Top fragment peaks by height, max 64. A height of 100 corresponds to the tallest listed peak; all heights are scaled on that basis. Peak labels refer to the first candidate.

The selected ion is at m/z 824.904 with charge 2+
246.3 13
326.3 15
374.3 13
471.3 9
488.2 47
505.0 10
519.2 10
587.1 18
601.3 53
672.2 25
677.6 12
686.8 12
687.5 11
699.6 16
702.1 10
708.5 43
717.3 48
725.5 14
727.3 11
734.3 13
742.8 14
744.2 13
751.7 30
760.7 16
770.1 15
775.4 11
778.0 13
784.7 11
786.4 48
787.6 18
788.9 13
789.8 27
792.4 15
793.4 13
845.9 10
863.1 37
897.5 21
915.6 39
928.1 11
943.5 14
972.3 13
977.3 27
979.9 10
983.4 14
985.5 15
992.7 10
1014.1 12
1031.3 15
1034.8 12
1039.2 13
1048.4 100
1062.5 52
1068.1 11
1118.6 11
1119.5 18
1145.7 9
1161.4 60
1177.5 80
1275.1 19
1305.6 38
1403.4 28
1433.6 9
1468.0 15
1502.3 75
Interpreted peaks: y2 (246.3), y3 (374.3), y4 (488.2), b5 (587.1), y5 (601.3), y6 (672.2), y12-18^2 (708.5), y12^2 or b6-17 (717.3), b6 (734.3), y13^2 (760.7), y7 (786.4), b7 (863.1), y8 (915.6), b8 (977.3), b9-17 (1031.3), b9 (1048.4), y9 (1062.5), b10 (1161.4), y10 (1177.5), y11 (1305.6), b12 (1403.4), y12 (1433.6)
Suggested sequence: (+57.02)-ASQQDFENALNQVK [70%]

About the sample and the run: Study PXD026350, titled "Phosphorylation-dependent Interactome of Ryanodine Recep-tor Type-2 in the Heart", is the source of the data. In terms of species, the sample is from Mus musculus. Sample conditions: material: heart ventricle lysate. The proteins underwent trypsin digestion. For these measurements the instrument was LTQ Orbitrap Discovery and fragmentation was done by CID. Fragment masses are of low resolution, good to about 0.5 m/z.